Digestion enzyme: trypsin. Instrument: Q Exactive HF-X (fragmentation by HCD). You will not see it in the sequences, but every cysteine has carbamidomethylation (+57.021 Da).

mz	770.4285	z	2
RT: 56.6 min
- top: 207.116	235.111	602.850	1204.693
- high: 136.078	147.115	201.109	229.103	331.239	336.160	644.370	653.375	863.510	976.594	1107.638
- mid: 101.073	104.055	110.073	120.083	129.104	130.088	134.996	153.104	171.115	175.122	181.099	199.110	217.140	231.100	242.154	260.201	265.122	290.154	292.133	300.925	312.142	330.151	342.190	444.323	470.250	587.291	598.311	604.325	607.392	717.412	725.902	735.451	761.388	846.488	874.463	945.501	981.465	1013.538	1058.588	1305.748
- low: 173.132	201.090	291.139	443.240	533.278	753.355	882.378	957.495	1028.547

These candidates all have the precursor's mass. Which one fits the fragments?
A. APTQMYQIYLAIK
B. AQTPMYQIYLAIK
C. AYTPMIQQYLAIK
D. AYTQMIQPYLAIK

Answer C: AYTPMIQQYLAIK.

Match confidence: secure
Peak assignments: 101.073 [imm(Q)] | 104.055 [imm(M)] | 129.104 [y1-H2O+] | 130.088 [y1-NH3+] | 136.078 [imm(Y)] | 147.115 [y1+] | 171.115 [int TP-CO] | 181.099 [int TP-H2O] | 199.110 [int TP] | 201.109 [int PM-CO] | 207.116 [a2+] | 229.103 [int PM] | 235.111 [b2+] | 242.154 [int IQ] | 260.201 [y2+] | 265.122 [int YT] | 292.133 [int QY] | 312.142 [int TPM-H2O] | 330.151 [int TPM] | 331.239 [y3+] | 336.160 [b3+] | 342.190 [int PMI] | 443.240 [int TPMI] | 444.323 [y4+] | 470.250 [int PMIQ] | 533.278 [int IQQY] | 598.311 [int PMIQQ] | 602.850 [y10++] | 607.392 [y5+] | 644.370 [y11-H2O++] | 653.375 [y11++] | 725.902 [y12-H2O++] | 735.451 [y6+] | 846.488 [y7-NH3+] | 863.510 [y7+] | 976.594 [y8+] | 1107.638 [y9+] | 1204.693 [y10+] | 1305.748 [y11+]